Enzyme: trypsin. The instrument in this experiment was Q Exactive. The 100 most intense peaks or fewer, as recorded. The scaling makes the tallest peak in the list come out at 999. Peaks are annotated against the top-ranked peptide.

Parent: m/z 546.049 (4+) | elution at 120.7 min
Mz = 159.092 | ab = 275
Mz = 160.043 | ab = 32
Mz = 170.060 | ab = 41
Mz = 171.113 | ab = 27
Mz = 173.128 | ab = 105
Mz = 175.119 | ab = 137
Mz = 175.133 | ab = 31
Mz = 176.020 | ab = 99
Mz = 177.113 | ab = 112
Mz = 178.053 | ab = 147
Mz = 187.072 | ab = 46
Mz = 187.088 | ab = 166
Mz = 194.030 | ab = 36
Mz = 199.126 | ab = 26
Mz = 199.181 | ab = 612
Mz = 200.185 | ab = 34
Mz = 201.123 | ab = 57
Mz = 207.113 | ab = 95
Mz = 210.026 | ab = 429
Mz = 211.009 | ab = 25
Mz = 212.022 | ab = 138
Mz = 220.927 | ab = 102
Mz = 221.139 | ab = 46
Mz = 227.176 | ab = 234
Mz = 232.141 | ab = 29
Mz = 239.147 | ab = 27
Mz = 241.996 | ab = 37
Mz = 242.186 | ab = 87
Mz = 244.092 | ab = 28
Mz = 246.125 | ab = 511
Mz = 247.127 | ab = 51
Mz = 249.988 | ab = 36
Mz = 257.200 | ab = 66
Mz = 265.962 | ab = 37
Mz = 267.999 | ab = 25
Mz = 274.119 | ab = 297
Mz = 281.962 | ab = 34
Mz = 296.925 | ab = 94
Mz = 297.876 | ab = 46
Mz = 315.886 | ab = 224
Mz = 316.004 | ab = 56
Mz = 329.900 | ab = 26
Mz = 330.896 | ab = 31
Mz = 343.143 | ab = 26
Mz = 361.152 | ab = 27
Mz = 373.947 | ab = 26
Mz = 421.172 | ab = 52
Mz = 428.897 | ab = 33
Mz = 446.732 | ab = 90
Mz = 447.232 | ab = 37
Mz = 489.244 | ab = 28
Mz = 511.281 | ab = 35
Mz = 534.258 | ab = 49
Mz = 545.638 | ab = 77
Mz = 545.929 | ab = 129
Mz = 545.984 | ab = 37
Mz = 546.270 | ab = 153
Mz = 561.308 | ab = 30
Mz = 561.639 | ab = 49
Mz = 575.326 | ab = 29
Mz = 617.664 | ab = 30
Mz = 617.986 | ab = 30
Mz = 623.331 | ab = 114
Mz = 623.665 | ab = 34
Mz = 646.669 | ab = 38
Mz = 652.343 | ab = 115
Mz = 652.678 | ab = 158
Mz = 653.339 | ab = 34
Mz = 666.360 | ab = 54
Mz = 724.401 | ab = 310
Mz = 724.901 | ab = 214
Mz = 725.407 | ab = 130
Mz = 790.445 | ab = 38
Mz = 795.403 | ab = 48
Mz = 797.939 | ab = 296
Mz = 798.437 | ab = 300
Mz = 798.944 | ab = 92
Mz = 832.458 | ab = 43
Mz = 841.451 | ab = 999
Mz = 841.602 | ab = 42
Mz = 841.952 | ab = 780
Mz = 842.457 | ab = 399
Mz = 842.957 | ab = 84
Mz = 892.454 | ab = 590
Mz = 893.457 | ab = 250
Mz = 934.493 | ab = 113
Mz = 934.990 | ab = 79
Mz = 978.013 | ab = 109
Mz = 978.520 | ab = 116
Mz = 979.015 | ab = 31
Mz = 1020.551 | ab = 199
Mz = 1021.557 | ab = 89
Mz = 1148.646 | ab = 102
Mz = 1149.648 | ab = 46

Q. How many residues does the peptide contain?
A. Number of residues: 18.

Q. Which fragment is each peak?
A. 159.092 = Imm-W | 173.128 = internal-LS-CO | 175.119 = y1 | 187.072 = internal-GE | 199.181 = a2 | 200.185 = a2 isotope | 201.123 = internal-LS | 227.176 = b2 | 242.186 = internal-IK | 246.125 = internal-SW-CO | 247.127 = internal-SW-CO isotope | 257.200 = internal-KK | 274.119 = internal-SW | 343.143 = internal-SWS-H2O | 361.152 = internal-SWS | 421.172 = internal-SFGE | 446.732 = y7^2+ | 447.232 = y7^2+ isotope | 561.308 = y14^3+ | 561.639 = y14^3+ isotope | 623.331 = y15^3+ | 623.665 = y15^3+ isotope | 652.343 = y16^3+ | 652.678 = y16^3+ isotope | 666.360 = y5 | 724.401 = y12^2+ | 724.901 = y12^2+ isotope | 725.407 = y12^2+ 2nd isotope | 795.403 = y6 | 797.939 = y13^2+ | 798.437 = y13^2+ isotope | 798.944 = y13^2+ 2nd isotope | 841.451 = y14^2+ | 841.952 = y14^2+ isotope | 842.457 = y14^2+ 2nd isotope | 842.957 = y14^2+ 3rd isotope | 892.454 = y7 | 893.457 = y7 isotope | 934.493 = y15^2+ | 934.990 = y15^2+ isotope | 978.013 = y16^2+ | 978.520 = y16^2+ isotope | 979.015 = y16^2+ 2nd isotope | 1020.551 = y8 | 1021.557 = y8 isotope | 1148.646 = y9 | 1149.648 = y9 isotope

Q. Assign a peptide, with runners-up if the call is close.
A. ILSWSFGEIKKPETINYR
Conf.: 99%